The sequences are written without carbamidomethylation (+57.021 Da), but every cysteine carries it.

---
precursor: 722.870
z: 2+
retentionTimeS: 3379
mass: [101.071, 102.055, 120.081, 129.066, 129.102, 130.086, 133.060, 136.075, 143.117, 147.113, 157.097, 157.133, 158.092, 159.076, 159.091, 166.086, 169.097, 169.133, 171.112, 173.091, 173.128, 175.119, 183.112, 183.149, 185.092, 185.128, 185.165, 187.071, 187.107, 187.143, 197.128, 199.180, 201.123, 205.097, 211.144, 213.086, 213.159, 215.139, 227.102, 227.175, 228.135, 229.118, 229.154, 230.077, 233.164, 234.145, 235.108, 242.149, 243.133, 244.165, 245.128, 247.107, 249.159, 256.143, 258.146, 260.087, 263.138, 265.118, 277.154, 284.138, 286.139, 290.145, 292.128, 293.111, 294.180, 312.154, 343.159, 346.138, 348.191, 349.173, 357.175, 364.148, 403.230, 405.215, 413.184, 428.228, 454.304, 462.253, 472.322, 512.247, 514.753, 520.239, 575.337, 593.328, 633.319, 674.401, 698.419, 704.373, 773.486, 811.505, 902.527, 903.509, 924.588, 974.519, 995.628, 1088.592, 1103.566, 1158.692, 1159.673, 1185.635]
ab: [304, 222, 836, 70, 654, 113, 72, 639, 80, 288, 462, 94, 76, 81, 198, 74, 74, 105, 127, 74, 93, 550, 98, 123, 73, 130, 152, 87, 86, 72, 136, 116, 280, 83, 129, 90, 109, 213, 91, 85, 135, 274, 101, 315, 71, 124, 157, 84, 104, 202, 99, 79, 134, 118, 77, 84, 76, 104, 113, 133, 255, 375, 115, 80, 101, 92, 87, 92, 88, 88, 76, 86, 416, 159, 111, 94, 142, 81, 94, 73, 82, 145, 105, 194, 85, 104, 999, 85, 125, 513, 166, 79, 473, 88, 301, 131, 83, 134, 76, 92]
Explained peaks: y1-18 129.10 | y1-17 130.09 | y1 147.11 | immonium W 159.09 | y2 234.15 | b3 260.09 | y3 349.17 | y4 462.25 | y5 575.34 | y10^2 593.33 | y6 674.40 | y7 773.49 | y8 902.53 | y9 1088.59 | y10 1185.64
Putative peptide: GDSPWQ(deam)VVLLDSK
Conf.: 90%
Formula: C65H101N15O22 | Matched intensity: 15% | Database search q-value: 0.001 | Protein match: Vitamin K-dependent protein C (PROC, P04070) | Location: 221-233 | Organism: Homo sapiens

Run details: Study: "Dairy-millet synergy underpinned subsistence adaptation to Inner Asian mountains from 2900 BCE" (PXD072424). The sample comes from Homo sapiens. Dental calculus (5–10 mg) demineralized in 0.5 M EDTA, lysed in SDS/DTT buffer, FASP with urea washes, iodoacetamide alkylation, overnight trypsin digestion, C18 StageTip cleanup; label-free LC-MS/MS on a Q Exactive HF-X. Sample conditions: material: dental calculus; extract: EDTA demineralization, FASP tryptic digest. The protease here was trypsin.